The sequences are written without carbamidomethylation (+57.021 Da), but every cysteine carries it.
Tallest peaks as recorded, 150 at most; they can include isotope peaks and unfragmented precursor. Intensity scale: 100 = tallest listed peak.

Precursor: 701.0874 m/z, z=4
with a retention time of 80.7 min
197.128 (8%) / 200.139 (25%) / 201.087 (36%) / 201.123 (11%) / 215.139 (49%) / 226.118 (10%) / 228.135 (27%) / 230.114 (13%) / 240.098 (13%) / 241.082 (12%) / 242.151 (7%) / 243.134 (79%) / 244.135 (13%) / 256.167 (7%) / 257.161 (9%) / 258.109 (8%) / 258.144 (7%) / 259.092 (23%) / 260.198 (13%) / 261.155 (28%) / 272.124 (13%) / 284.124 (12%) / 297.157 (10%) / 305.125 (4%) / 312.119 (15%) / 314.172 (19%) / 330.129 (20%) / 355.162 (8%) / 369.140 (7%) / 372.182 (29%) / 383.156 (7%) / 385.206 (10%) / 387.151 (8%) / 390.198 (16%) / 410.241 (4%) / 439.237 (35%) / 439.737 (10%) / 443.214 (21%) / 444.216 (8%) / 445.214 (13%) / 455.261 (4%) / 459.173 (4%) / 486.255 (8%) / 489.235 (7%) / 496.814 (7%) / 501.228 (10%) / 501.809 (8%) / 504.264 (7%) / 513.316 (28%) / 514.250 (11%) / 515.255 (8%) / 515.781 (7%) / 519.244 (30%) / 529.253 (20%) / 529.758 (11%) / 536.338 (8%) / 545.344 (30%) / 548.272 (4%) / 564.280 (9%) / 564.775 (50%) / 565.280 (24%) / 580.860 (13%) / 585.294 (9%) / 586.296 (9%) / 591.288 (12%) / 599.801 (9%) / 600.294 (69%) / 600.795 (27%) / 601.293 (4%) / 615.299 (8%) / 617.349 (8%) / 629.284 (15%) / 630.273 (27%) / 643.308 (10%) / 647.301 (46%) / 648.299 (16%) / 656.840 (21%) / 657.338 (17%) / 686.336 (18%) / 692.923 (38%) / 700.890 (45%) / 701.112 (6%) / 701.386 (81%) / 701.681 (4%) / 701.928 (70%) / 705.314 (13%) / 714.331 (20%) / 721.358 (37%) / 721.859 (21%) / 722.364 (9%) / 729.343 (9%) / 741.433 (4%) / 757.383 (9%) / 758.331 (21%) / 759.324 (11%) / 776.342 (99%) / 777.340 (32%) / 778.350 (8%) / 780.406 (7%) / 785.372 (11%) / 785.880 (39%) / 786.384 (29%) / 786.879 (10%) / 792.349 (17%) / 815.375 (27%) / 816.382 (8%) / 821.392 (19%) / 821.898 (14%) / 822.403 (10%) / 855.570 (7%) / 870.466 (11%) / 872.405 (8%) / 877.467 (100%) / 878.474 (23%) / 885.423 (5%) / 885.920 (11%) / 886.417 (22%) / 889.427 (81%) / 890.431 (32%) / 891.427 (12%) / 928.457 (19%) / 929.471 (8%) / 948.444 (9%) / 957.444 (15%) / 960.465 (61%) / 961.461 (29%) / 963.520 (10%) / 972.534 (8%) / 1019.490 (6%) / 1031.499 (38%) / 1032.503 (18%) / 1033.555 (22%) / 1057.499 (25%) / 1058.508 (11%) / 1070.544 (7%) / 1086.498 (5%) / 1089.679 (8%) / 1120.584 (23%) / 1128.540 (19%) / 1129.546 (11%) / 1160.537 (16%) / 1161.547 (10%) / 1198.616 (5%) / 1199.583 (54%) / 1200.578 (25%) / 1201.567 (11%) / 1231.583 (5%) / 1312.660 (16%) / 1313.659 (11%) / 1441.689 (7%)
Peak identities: 201.087 is internal EA, 215.139 is a2, 230.114 is internal EQ-CO, 240.098 is internal EQ-H2O, 241.082 is internal EE-H2O, 243.134 is b2, 244.135 is b2 isotope, 256.167 is internal AAL, 258.109 is internal EQ, 258.144 is internal EK, 259.092 is internal EE, 261.155 is y2, 272.124 is internal Q(+0.98)AA, 312.119 is internal EAE-H2O, 314.172 is b3, 330.129 is internal EAE, 369.140 is internal EQE-H2O, 372.182 is y3-H2O, 385.206 is internal LQ(+0.98)AA, 387.151 is internal EQE, 390.198 is y3, 443.214 is b4, 444.216 is b4 isotope, 445.214 is y7++, 459.173 is internal EEAE, 486.255 is internal KDEL, 501.228 is y4-H2O, 519.244 is y4, 529.253 is b9++, 529.758 is b9++ isotope, 564.775 is b10++, 565.280 is b10++ isotope, 591.288 is b11-H2O++, 600.294 is b11++, 600.795 is b11++ isotope, 601.293 is b11++ 2nd isotope, 629.284 is y5-H2O, 630.273 is y5-NH3, 647.301 is y5, 648.299 is y5 isotope, 656.840 is b12++, 657.338 is b12++ isotope, 686.336 is b6, 721.358 is b13++, 721.859 is b13++ isotope, 722.364 is b13++ 2nd isotope, 758.331 is y6-H2O, 759.324 is y6-NH3, 776.342 is y6, 777.340 is y6 isotope, 778.350 is y6 2nd isotope, 785.880 is b14++, 786.384 is b14++ isotope, 786.879 is b14++ 2nd isotope, 815.375 is b7, 816.382 is b7 isotope, 821.392 is b15++, 821.898 is b15++ isotope, 822.403 is b15++ 2nd isotope, 872.405 is y7-NH3, 885.920 is b16++, 886.417 is b16++ isotope, 889.427 is y7, 890.431 is y7 isotope, 891.427 is y7 2nd isotope, 928.457 is b8, 948.444 is b18-NH3++, 960.465 is y8, 961.461 is y8 isotope, 1031.499 is y9, 1032.503 is y9 isotope, 1057.499 is b9, 1058.508 is b9 isotope, 1128.540 is b10, 1129.546 is b10 isotope, 1160.537 is y10, 1161.547 is y10 isotope, 1199.583 is b11, 1200.578 is b11 isotope, 1231.583 is y11, 1312.660 is b12, 1313.659 is b12 isotope, 1441.689 is b13
Potential peptides:
  LEAEKDELQ(+0.98)AALEEAEAALEQEENK [99%]
Modifications: deamidation on Q9 | Molecular formula: C117H189N29O50 | Calculated monoisotopic mass: 2800.3138 Da | Explained intensity: 65% | Bond coverage: 21 of 24 | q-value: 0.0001 | Protein match: Myosin heavy chain, muscle (PSYICH_LOCUS1747, A0A9P0CBR1) | Taxon: Psylliodes chrysocephalus | Measured neutral mass: 2800.320 Da

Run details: The sample is from Psylliodes chrysocephalus. Sample conditions: material: whole body, adult females (pool of 4). For digestion, trypsin was used. Fragmentation was carried out by HCD, with Q Exactive as the instrument.